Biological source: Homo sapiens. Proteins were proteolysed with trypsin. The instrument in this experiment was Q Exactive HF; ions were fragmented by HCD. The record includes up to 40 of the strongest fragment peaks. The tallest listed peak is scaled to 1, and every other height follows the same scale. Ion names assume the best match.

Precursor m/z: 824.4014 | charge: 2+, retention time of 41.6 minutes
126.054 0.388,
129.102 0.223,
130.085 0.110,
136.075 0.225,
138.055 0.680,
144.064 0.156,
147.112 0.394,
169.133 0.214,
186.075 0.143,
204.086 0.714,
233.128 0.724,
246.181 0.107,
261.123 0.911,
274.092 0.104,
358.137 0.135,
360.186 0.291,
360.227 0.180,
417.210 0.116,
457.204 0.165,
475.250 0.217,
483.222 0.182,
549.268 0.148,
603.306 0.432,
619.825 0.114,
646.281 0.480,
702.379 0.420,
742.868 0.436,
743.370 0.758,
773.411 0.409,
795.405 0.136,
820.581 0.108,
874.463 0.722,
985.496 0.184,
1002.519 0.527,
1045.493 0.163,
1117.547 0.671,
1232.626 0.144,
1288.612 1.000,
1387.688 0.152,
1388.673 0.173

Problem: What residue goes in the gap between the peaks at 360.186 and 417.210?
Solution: With a residue mass of 57.021, glycine (G) matches the gap of 57.024.

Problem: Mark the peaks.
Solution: 147.112 is y1 +K | 246.181 is y2 +V | 360.227 is y3 +N | 475.250 is y4 +D | 603.306 is y5 +Q | 702.379 is y6 +V | 773.411 is y7 +A | 874.463 is y8 +T | 1002.519 is y9 +Q | 1117.547 is y10 +N[Deamidated] | 1288.612 is y12 +GN | 1387.688 is y13 +V | 742.868 is y14 2+ +P | 261.123 is b2 +YP | 360.186 is b3 +V | 417.210 is b4 +G | 646.281 is b6 +NN[Deamidated] | 1045.493 is b10 | 129.102 is y1-H2O | 130.085 is y1-NH3 | 985.496 is y9-NH3 | 233.128 is a2 | 358.137 is int NN[Deamidated]Q | 457.204 is int VQDN | 483.222 is int PVGNN[Deamidated] | 136.075 is immonium Y | 743.370 is y14 2+ 13C

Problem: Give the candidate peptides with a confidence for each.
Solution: YPVGNN[Deamidated]QTAVQDNVK
Match probability: 98%

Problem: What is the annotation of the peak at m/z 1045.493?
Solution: The annotation at m/z 1045.493 is b10, which stands for the first 10 residues (YPVGNNQTAV), charge 1+.

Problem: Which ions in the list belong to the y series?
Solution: y1, y2, y3, y4, y5, y6, y7, y8, y9, y10, y12, y13 and y14.